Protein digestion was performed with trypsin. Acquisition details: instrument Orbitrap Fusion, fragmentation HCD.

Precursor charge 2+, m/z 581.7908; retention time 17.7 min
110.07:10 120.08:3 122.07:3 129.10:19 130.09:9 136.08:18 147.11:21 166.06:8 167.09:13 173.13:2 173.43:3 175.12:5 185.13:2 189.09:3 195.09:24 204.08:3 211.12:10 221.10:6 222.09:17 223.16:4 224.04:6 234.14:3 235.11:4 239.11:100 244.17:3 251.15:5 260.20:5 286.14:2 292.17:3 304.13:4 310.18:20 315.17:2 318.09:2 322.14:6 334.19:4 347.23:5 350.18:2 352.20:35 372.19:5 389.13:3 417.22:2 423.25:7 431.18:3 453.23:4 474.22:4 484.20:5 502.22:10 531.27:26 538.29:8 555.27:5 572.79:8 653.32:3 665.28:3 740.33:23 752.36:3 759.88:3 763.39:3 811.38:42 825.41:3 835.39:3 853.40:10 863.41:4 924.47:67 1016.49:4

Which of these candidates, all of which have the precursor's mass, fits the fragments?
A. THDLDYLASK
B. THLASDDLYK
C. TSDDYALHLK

B
Matched b and y fragment ions: 5 for A, 10 for B and 4 for C.

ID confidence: near certain, 99%
What each peak is:
110.07,imm(H)
129.10,y1-H2O
130.09,y1-NH3
136.08,imm(Y)
147.11,y1
185.13,int LA
211.12,a2
221.10,b2-H2O
223.16,int HL-CO
239.11,b2
251.15,int HL
292.17,y2-H2O
310.18,y2
318.09,int SDD
334.19,b3-H2O
352.20,b3
389.13,int ASDD
431.18,int SDDL
531.27,y9^2
538.29,y4
572.79,parent-H2O^2
653.32,y5
811.38,y7
825.41,a8
835.39,b8-H2O
853.40,b8
924.47,y8